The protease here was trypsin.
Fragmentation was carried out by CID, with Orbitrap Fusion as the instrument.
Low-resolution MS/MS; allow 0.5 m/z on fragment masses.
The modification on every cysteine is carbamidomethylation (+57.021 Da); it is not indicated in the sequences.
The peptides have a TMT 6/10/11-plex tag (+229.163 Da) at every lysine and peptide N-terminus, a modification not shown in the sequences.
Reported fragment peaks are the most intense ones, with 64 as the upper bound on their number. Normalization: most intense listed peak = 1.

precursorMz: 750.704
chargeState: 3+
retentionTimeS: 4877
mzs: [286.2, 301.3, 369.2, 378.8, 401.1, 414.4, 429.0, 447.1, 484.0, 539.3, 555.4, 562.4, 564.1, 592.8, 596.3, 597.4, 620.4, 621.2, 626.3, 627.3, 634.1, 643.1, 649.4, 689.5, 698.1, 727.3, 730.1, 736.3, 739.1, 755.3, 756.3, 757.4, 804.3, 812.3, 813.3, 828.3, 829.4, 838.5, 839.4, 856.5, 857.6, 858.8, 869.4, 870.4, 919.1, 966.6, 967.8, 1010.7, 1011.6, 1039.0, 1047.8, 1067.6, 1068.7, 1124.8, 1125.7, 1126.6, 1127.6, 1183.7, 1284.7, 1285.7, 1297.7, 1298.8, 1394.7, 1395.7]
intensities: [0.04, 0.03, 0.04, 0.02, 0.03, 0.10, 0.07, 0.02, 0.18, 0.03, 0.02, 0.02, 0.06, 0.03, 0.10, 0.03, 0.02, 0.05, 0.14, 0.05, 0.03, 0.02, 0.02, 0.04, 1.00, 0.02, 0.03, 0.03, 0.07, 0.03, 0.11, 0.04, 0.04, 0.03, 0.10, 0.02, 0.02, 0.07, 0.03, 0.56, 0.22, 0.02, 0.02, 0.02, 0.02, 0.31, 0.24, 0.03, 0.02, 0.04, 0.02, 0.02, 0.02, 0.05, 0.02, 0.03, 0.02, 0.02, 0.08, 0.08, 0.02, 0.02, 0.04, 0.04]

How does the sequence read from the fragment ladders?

The precursor ion (m/z 750.704, charge 3+) has a neutral mass of 2249.090 Da.

y series, C-terminal end first, starting from the mass of water plus a proton (19.018):
y? 369.2: +350.2 = residues left unassigned
y? 539.3: +170.1 = a gap (could be A + V, or G + L/I, in either order)
y? 596.3: +57.0 = G
y? 756.3: +160.0 = C(+57.02)
y? 869.4: +113.1 = L/I
y? 966.6: +97.2 = P
y? 1126.6: +160.0 = C(+57.02)
y? 1183.7: +57.1 = G
y? 1297.7: +114.0 = a gap consistent with N, or G + G
y? 1394.7: +97.0 = P
Interval from the last y ion to the full peptide (MH+): 855.4 = residues left unassigned

The b-ion series, read from the N-terminus, with a start of 1.007 (one proton):
b1 301.3: +300.3 = A with the terminal +229.16
b2 414.4: +113.1 = L/I
b4 626.3: +211.9 = a gap (could be D + P, or L/I + V, in either order)
b5 755.3: +129.0 = E
b? 1010.7: +255.4 = a gap (could be R + V, in either order)
b? 1067.6: +56.9 = G
b? 1124.8: +57.2 = G
b? 1284.7: +159.9 = C(+57.02)

Across the two ladders, b 755.3 to the complement of y 1394.7: 101.1 = T
Across the two ladders, b 1010.7 to the complement of y 1297.7: 57.3 = G

That gives AL[211.9 Da]ETPGGGCPLCG[170.1 Da][350.2 Da]; these steps do not settle the rest. Leu and Ile weigh the same, so both are written L.

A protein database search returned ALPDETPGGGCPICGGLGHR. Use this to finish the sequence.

- PD: calculated 212.080, observed 211.9
- GL: calculated 170.106, observed 170.1
- GHR: calculated 350.181, observed 350.2
Total: 2249.088 Da calculated, 2249.090 Da from the precursor.

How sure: 99%
Assigned peaks: 369.2 y3; 539.3 y5; 596.3 y6; 756.3 y7; 869.4 y8; 966.6 y9; 484.0 y9^2+; 1126.6 y10; 564.1 y10^2+; 1183.7 y11; 1297.7 y13; 649.4 y13^2+; 1394.7 y14; 698.1 y14^2+; 813.3 y16^2+; 919.1 y18^2+; 301.3 b1; 414.4 b2; 626.3 b4; 755.3 b5; 1010.7 b8; 1067.6 b9; 1124.8 b10; 1284.7 b11; 838.5 b6-18; 856.5 b6 or b15^2+; 597.4 y6 M+1; 627.3 b4 M+1; 757.4 y7 M+1; 839.4 b6-18 M+1; 1011.6 b8 M+1; 1125.7 b10 M+1; 1127.6 y10 M+1; 1285.7 b11 M+1; 1395.7 y14 M+1